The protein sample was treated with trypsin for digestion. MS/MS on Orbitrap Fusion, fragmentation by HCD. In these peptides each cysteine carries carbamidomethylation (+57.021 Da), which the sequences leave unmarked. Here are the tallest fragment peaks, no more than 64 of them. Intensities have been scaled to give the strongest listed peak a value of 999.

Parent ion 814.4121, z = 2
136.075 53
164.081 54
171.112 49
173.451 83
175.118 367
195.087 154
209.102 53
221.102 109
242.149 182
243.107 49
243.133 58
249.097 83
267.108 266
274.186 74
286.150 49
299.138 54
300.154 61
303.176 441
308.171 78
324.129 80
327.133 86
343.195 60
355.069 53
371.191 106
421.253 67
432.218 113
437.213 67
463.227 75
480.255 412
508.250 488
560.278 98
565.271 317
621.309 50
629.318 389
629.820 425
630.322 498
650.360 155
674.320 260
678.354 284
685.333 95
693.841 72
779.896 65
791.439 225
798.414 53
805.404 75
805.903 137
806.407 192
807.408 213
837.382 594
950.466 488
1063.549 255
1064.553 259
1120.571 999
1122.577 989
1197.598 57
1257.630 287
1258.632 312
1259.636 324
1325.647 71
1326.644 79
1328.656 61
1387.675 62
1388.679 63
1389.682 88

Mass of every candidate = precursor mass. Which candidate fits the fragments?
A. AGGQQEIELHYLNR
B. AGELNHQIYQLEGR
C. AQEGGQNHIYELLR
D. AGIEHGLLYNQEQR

Final answer: D, AGIEHGLLYNQEQR. Matched b and y ions per candidate: 1 for A, 5 for B, 1 for C and 19 for D.

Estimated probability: 0.99
Peak labels:
m/z 136.075: imm. Y
m/z 171.112: int(GI)
m/z 175.118: y1+
m/z 195.087: int(HG)
m/z 242.149: b3+
m/z 243.107: int(NQ)
m/z 243.133: int(IE)
m/z 249.097: int(EH-H2O)
m/z 267.108: int(EH)
m/z 286.150: y2-NH3+
m/z 300.154: int(GIE)
m/z 303.176: y2+
m/z 308.171: int(HGL)
m/z 324.129: int(EHG)
m/z 343.195: a4+
m/z 371.191: b4+
m/z 421.253: int(HGLL)
m/z 432.218: y3+
m/z 437.213: int(GIEH)
m/z 480.255: a5+
m/z 508.250: b5+
m/z 560.278: y4+
m/z 565.271: b6+
m/z 629.318: y10++
m/z 629.820: y10++ isotope
m/z 630.322: y10++ 2nd isotope
m/z 650.360: a7+
m/z 674.320: y5+
m/z 678.354: b7+
m/z 685.333: y11-NH3++
m/z 693.841: y11++
m/z 791.439: b8+
m/z 805.404: prec-H2O++
m/z 805.903: prec-NH3++
m/z 806.407: prec-NH3++ isotope
m/z 837.382: y6+
m/z 950.466: y7+
m/z 1063.549: y8+
m/z 1064.553: y8+ isotope
m/z 1120.571: y9+
m/z 1257.630: y10+
m/z 1258.632: y10+ isotope
m/z 1259.636: y10+ 2nd isotope
m/z 1325.647: b12+
m/z 1326.644: b12+ isotope